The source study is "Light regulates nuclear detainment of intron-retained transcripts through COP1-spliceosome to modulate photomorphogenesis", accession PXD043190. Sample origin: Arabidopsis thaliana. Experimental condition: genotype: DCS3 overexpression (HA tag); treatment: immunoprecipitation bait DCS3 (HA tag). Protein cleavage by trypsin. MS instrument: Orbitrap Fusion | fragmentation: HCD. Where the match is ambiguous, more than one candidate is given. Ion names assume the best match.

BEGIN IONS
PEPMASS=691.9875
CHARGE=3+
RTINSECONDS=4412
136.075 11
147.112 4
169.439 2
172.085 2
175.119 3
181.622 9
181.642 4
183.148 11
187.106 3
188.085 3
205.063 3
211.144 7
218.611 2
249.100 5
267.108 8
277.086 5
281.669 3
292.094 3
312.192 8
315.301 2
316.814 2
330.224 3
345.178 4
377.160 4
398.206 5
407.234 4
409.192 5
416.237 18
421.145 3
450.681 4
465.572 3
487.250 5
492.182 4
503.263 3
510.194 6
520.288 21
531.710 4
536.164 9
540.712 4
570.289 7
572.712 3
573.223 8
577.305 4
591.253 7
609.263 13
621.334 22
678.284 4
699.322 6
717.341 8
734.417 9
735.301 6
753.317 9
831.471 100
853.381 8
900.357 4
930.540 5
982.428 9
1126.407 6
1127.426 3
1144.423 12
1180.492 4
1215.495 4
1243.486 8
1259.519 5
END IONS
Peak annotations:
y1 +R	175.119
y4 +PFT	520.288
y5 +T	621.334
y6 +I	734.417
y7 +P	831.471
y7(2+)	416.237
y8 +V	930.540
b2 +EH	267.108
b5 +N(deam)GA	510.194
b6 +V	609.263
b8 +SG	753.317
b8(2+)	377.160
b9 +M(ox)	900.357
b9(2+)	450.681
b11 +ED	1144.423
b11(2+)	572.712
b12 +V	1243.486
y4-NH3	503.263
y7-H2O(2+)	407.234
b2-H2O	249.100
b4-H2O	421.145
b5-H2O	492.182
b6-H2O	591.253
b7-H2O	678.284
b8-H2O	735.301
b11-H2O	1126.407
a12	1215.495
internal PI-CO	183.148
internal VS	187.106
internal GM(ox)	205.063
internal PI	211.144
internal M(ox)E	277.086
internal SGM(ox)	292.094
internal PIT	312.192
Match: EHN(deam)GAVSGM(ox)EDVPITPFTR
Match confidence: 95%
PTMs: deamidation on N3 and oxidation on M9
Elemental formula: C88H136N24O32S
Share of listed intensity explained: 69%
Cleavages seen: 11 of 18
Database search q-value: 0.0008
Precursor neutral mass: 2072.941 Da